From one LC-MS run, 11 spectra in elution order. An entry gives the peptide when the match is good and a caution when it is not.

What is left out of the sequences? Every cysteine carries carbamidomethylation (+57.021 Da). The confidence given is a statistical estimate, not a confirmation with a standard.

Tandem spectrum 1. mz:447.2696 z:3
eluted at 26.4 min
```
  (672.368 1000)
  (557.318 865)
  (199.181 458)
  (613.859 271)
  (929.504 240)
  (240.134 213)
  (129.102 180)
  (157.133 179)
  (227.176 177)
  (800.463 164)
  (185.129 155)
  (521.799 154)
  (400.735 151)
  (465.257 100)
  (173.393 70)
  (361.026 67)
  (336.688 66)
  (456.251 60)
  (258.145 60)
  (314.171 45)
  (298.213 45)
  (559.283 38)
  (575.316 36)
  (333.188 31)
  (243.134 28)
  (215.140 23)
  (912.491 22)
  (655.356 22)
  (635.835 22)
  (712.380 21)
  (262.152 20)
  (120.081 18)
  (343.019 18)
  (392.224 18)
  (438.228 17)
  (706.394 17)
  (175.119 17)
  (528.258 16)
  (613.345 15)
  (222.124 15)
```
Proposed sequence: ILAIEKPELASR
Match confidence: 0.99
Bonds covered: 10 of 11 | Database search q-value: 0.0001 | Protein: N5-carboxyaminoimidazole ribonucleotide mutase (purE, A0A0D8FWX7) | Order not shown by the fragments: E8-L9
Labelled peaks:
175.119,y1
262.152,y2
333.188,y3
575.316,y5
672.368,y6
336.688,y6^2+
800.463,y7
400.735,y7^2+
929.504,y8
465.257,y8^2+
521.799,y9^2+
557.318,y10^2+
613.859,y11^2+
227.176,b2
298.213,b3
392.224,y7-17^2+
456.251,y8-18^2+
199.181,a2
157.133,LA-28 internal
185.129,LA internal
215.140,IE-28 internal
240.134,EK-18 internal
243.134,IE internal
258.145,EK internal
314.171,AIE internal

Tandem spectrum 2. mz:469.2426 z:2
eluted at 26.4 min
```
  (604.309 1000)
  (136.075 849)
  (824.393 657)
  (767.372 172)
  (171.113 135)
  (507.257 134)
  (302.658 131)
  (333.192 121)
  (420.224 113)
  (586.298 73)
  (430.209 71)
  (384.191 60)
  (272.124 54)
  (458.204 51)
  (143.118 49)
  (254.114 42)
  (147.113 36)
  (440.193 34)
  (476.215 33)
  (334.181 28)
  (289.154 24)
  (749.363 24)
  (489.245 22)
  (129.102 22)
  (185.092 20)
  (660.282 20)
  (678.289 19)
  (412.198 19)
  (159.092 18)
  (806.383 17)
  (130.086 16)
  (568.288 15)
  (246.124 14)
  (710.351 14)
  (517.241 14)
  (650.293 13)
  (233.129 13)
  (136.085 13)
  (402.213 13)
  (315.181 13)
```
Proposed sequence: IGYPSSWK
Match confidence: 0.99
Bonds covered: 7 of 7 | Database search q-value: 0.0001 | Protein: Neutral endopeptidase (pepO, A0A0D8FS07) | Order not shown by the fragments: none
Labelled peaks:
147.113,y1
333.192,y2
420.224,y3
507.257,y4
604.309,y5
302.658,y5^2+
767.372,y6
384.191,y6^2+
824.393,y7
171.113,b2
129.102,y1-18
130.086,y1-17
315.181,y2-18
402.213,y3-18
489.245,y4-18
586.298,y5-18
749.363,y6-18
806.383,y7-18
143.118,a2
185.092,PS internal
254.114,PSS-18 internal
272.124,PSS internal
458.204,PSSW internal
136.075,imm. Y
159.092,imm. W

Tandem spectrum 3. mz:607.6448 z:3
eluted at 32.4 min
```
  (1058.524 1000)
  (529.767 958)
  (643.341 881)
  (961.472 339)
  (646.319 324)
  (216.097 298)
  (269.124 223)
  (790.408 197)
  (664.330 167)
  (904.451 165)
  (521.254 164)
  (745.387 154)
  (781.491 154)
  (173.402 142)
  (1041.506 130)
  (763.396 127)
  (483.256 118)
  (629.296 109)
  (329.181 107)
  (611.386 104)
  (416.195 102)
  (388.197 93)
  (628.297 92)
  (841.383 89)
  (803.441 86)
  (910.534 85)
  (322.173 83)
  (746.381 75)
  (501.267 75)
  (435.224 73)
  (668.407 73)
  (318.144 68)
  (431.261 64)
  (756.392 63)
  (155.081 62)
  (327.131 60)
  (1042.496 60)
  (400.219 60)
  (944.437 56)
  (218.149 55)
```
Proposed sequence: SQIATYVPGNFPDNVAK
Match confidence: 0.99
Bonds covered: 12 of 16 | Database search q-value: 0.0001 | Protein: Bacterial extracellular solute-binding protein (FEAC_02050, A0A0D8FX36) | Order not shown by the fragments: S1-Q2, P12-D13, N14-V15, A16-K17
Labelled peaks:
218.149,y2
431.261,y4
643.341,y6
322.173,y6^2+
790.408,y7
904.451,y8
961.472,y9
1058.524,y10
529.767,y10^2+
216.097,b2
329.181,b3
400.219,b4
501.267,b5
664.330,b6
763.396,b7
944.437,y9-17
1041.506,y10-17
521.254,y10-17^2+
483.256,b5-18
646.319,b6-18
745.387,b7-18
155.081,PG internal
269.124,PGN internal
327.131,PDN internal
416.195,PGNF internal
435.224,ATYV internal

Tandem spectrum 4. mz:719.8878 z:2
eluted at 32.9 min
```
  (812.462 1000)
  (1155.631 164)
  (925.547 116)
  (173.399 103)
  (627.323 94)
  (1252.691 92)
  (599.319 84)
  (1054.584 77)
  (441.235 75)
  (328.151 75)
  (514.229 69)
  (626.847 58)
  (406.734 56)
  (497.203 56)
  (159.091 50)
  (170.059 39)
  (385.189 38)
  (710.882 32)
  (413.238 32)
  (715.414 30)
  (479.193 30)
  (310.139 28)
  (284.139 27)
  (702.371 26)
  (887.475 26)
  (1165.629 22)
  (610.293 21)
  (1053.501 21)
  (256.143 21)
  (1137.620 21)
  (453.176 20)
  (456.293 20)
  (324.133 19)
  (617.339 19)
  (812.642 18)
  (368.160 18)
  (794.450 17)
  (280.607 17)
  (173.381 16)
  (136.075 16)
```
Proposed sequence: WPTEIPTGTPIAR
Match confidence: 0.99
Bonds covered: 7 of 12 | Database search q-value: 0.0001 | Protein: Sortase family protein (FEAC_29100, A0A0D8FPY8) | Order not shown by the fragments: T7-T9, P10-R13
Labelled peaks:
456.293,y4
715.414,y7
812.462,y8
406.734,y8^2+
925.547,y9
1054.584,y10
1155.631,y11
1252.691,y12
626.847,y12^2+
284.139,b2
385.189,b3
514.229,b4
794.450,y8-18
1137.620,y11-18
256.143,a2
710.882,prec-18^2+
310.139,PTE-18 internal
328.151,PTE internal
441.235,PTEI internal
159.091,imm. W

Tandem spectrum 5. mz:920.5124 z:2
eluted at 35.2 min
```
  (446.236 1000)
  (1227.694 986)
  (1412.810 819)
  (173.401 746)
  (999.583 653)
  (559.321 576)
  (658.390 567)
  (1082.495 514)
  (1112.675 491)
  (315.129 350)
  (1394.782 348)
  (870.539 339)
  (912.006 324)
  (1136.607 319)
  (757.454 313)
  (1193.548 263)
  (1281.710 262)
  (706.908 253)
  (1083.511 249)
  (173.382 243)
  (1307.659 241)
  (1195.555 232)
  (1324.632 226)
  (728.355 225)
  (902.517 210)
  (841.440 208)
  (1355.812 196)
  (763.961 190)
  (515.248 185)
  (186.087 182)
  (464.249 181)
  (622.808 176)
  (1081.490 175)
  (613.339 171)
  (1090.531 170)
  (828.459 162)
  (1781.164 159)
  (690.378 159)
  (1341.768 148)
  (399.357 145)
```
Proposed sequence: ANELGKDIELVVLPSSR
Match confidence: 0.99
Bonds covered: 11 of 16 | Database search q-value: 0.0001 | Protein: Prolyl tripeptidyl peptidase (ptpA2, A0A0D8FVB9) | Order not shown by the fragments: A1-N2, G5-K6, P14-R17
Labelled peaks:
446.236,y4
559.321,y5
658.390,y6
757.454,y7
870.539,y8
999.583,y9
1112.675,y10
1227.694,y11
1412.810,y13
706.908,y13^2+
186.087,b2
315.129,b3
728.355,b7
841.440,b8
1281.710,b12
1394.782,b13
912.006,prec-17^2+

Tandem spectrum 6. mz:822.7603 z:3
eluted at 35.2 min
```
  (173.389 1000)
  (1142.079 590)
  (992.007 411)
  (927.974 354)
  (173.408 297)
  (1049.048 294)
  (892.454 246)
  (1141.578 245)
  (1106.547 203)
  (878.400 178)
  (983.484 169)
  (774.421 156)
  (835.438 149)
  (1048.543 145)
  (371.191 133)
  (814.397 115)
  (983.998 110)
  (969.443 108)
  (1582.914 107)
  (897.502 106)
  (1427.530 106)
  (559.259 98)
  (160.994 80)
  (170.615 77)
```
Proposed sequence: ALADLQADARDPEVNLM(ox)EPLIR
Match confidence: 0.90
Bonds covered: 6 of 21 | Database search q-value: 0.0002 | Protein: Methylmalonyl-CoA mutase large subunit (mutB, A0A0D8FW88) | Order not shown by the fragments: A1-L2, A3-D4, D8-L16, M17-R22
Labelled peaks:
774.421,y6
892.454,y15^2+
927.974,y16^2+
992.007,y17^2+
1048.543,y18^2+
1141.578,y20^2+
371.191,b4
983.484,y17-17^2+
1049.048,y18^2+ iso1
1142.079,y20^2+ iso1

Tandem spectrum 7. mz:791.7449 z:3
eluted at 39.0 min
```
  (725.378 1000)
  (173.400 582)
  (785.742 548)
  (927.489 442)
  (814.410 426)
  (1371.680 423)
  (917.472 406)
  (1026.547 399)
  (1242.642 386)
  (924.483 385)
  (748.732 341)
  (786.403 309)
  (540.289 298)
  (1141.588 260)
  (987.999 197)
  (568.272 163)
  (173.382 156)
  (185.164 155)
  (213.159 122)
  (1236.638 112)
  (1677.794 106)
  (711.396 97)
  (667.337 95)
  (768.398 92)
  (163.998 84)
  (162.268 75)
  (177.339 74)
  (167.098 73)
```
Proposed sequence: ELRPAEIDGRPIEELDAFFR
Match confidence: 0.90
Bonds covered: 6 of 19 | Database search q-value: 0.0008 | Protein: Short chain dehydrogenase (FEAC_14700, A0A0D8FX30) | Order not shown by the fragments: L2-R3, P4-D8, G9-R10, P11-E14, L15-D16, A17-R20
Labelled peaks:
540.289,y4
768.398,y6
1236.638,y10
725.378,y12^2+
987.999,y17^2+
748.732,y19^3+
924.483,b8
917.472,b16^2+
785.742,prec-18^3+
Likely co-fragmented peptide: LVETDVIFVTEYR, charge 2, m/z 792.42; its peaks: b2 213.159, y4 568.272, y5 667.337, y6 814.410, y7 927.489, y9 1141.588, y10 1242.642, y11 1371.680

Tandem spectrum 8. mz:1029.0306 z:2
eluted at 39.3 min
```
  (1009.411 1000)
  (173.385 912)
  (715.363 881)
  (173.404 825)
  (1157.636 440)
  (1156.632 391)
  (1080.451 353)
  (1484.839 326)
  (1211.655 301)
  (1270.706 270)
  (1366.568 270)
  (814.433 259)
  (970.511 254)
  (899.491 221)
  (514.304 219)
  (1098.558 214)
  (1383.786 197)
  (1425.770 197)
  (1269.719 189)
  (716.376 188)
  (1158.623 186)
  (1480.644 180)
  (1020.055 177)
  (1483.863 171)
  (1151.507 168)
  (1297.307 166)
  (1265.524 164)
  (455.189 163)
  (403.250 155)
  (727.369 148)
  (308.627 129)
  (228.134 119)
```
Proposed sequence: LNAEGFDVIQGVVPDDLQK
Match confidence: 0.90
Bonds covered: 7 of 18 | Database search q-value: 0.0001 | Protein: D-inositol-3-phosphate glycosyltransferase (mshA5, A0A0D8FYD9) | Order not shown by the fragments: L1-N2, A3-F6, D7-V8, G11-V12, P14-K19
Labelled peaks:
715.363,y6
814.433,y7
970.511,y9
1098.558,y10
1211.655,y11
1425.770,y13
228.134,b2

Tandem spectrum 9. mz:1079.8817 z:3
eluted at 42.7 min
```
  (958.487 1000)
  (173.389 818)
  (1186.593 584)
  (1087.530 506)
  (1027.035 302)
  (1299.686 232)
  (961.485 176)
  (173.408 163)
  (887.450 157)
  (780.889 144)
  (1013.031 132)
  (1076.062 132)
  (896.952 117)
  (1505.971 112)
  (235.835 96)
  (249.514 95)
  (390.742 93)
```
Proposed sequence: LQGGEPHIPTIIFEDGSFLVEPSDQELAAK
Match confidence: 0.60
Labelled peaks:
958.487,y9
1087.530,y10
1186.593,y11
1299.686,y12
1076.062,b20^2+
887.450,b17-18^2+

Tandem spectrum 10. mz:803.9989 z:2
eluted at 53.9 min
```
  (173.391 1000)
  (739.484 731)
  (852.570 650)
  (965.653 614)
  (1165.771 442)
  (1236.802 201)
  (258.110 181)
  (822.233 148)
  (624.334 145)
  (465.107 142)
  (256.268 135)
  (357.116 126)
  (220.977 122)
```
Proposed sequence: ADALASLLIGALILPR
Match confidence: 0.90
Bonds covered: 6 of 15 | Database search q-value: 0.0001 | Protein: Cobalt-zinc-cadmium resistance protein CzcD (czcD, A0A0D8FXK2) | Order not shown by the fragments: A1-A3, S6-L7, G10-R16
Labelled peaks:
739.484,y7
852.570,y8
965.653,y9
1165.771,y11
1236.802,y12
258.110,b3
624.334,b7-18

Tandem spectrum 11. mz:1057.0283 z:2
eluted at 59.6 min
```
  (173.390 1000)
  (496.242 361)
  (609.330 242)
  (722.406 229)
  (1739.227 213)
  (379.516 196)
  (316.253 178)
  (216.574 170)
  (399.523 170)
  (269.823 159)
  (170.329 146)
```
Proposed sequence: (pyro)-QALAEIISQVEALDMDEVR
Match confidence: 0.60
Labelled peaks:
496.242,b5
609.330,b6
722.406,b7

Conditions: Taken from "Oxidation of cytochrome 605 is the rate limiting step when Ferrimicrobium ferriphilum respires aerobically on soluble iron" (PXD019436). Source species: Ferrimicrobium acidiphilum DSM 19497. Sample details: run type: fraction series; strain: DSM 19497; material: cells; fraction: basic reverse phase fraction 10. Digestion: trypsin. The instrument was Orbitrap Fusion, and the fragmentation method was HCD.